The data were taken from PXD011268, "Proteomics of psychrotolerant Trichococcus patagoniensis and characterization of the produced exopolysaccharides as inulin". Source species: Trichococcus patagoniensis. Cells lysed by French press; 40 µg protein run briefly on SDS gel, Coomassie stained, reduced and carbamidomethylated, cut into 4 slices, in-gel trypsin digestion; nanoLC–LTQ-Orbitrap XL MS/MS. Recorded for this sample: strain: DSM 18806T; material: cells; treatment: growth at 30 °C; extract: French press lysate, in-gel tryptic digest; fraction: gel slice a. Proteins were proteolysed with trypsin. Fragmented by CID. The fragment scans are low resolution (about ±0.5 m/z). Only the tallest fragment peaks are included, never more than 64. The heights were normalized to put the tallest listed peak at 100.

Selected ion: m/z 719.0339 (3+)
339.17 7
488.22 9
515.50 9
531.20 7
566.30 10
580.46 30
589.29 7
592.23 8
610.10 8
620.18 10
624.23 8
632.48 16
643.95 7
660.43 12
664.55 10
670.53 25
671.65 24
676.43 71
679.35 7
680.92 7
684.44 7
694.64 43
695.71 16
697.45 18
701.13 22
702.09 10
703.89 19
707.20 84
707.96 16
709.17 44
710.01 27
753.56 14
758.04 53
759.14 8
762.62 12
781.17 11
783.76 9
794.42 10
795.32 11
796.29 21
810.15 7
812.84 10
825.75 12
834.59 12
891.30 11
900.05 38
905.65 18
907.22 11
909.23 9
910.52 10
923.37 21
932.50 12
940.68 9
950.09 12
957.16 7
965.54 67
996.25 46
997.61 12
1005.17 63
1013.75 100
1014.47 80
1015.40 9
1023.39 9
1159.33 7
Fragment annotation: 339.17 (b3-18) | 488.22 (b4) | 531.20 (y5) | 580.46 (b10(2+)) | 589.29 (b5) | 620.18 (y11(2+)) | 624.23 (b11(2+)) | 632.48 (y6) | 643.95 (y17(3+)) | 660.43 (b6) | 670.53 (b18(3+) or y18-18(3+)) | 676.43 (y18(3+)) | 680.92 (b12(2+)) | 684.44 (y12(2+)) | 753.56 (b13-18(2+)) | 762.62 (b13(2+)) | 783.76 (y14(2+)) | 795.32 (y7) | 812.84 (b14(2+)) | 834.59 (y15(2+)) | 900.05 (y16(2+)) | 905.65 (b16(2+)) | 965.54 (y17(2+)) | 996.25 (b18-18(2+) or y9) | 1005.17 (b18(2+)) | 1013.75 (y18(2+))
What it could be: {"KPMMTAKEEISNYTGKAQK": "99%"}
Modified residues: none | Chemical formula: C92H155N25O30S2 | Calculated mass: 2154.0813 Da | Error: -0.7 ppm | Matched intensity: 47% | Bonds covered: 15 of 18 | Protein match: Aldehyde-alcohol dehydrogenase (C8U37_1337, A0A2T5I843) | Protein positions: 12-30 | Order taken from the database: E9-I10, G15-K16, A17-Q18